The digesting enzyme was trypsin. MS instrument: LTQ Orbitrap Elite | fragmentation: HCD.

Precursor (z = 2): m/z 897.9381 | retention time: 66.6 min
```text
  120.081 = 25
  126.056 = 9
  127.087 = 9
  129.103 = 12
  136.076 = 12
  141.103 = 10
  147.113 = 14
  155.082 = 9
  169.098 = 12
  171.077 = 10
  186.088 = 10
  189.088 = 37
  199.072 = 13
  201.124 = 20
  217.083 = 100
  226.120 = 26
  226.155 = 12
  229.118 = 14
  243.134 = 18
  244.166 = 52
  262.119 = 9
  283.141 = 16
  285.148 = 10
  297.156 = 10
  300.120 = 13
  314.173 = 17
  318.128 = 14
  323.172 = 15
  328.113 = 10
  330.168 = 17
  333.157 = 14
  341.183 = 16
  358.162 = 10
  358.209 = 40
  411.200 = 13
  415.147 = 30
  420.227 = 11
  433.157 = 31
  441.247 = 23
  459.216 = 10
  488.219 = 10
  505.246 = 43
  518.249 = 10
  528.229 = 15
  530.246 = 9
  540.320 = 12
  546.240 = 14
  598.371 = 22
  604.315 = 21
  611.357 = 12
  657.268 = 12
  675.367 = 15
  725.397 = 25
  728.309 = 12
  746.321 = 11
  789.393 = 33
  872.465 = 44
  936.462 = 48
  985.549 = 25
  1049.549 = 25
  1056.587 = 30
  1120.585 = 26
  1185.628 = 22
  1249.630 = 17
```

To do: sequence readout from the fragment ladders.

Precursor (2+) at m/z 897.9381: neutral mass 1793.862 Da.

The y series goes from the C-terminus, and its starting value is water plus a proton (19.018):
y1 147.113: +128.095 = K
y2 244.166: +97.053 = P
y3 358.209: +114.043 = N
y4 505.246: +147.037 = M(+15.99)
y5 604.315: +99.069 = V
y7 789.393: +185.078 = a gap that could be A + N, or G + Q
y8 936.462: +147.069 = F
y9 1049.549: +113.087 = L/I
y10 1120.585: +71.036 = A
y11 1249.630: +129.045 = E
End of the y ladder to MH+: 545.24 = an unread stretch

b series, read from the N-terminus, starting from a proton (1.007):
b2 217.083: +216.076 = a gap that could be C + L/I, or D + T, or E + S
b3 318.128: +101.045 = T
b4 433.157: +115.029 = D
b5 546.240: +113.083 = L/I
b7 746.321: +200.081 = a gap that could be A + E, or C + P

Combined: <216.076>TDLEALF<185.078>VM[Oxidation]NPK. These steps give only the mass of each gap. Any L could be I.

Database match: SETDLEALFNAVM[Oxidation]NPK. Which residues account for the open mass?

SE weighs 216.075, for the gap of 216.076.
NA weighs 185.080, for the gap of 185.078.
Its calculated mass is 1793.851 Da, and the precursor gives 1793.862.

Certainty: almost certain
Assignments:
m/z 217.083: b2
m/z 244.166: y2
m/z 936.462: y8
m/z 872.465: y8-CH4SO
m/z 505.246: y4
m/z 358.209: y3
m/z 189.088: a2
m/z 789.393: y7
m/z 433.157: b4
m/z 415.147: b4-H2O
m/z 1056.587: y10-CH4SO
m/z 1120.585: y10
m/z 120.081: imm F
m/z 985.549: y9-CH4SO
m/z 725.397: y7-CH4SO
m/z 1049.549: y9
m/z 441.247: y4-CH4SO
m/z 1185.628: y11-CH4SO
m/z 604.315: y5
m/z 201.124: internal DL-CO
m/z 243.134: internal LE
m/z 1249.630: y11
m/z 314.173: internal LEA
m/z 330.168: internal TDL
m/z 341.183: y3-NH3
m/z 528.229: b5-H2O
m/z 229.118: internal DL
m/z 333.157: internal FNA
m/z 318.128: b3
m/z 147.113: y1
m/z 546.240: b5
m/z 199.072: b2-H2O
m/z 300.120: b3-H2O
m/z 728.309: b7-H2O
m/z 129.103: y1-H2O
m/z 226.155: y2-H2O
m/z 611.357: y6-CH4SO
m/z 657.268: b6-H2O
m/z 746.321: b7
m/z 358.162: internal DLE
m/z 518.249: a5
m/z 186.088: internal NA
m/z 488.219: y4-NH3
m/z 262.119: internal FN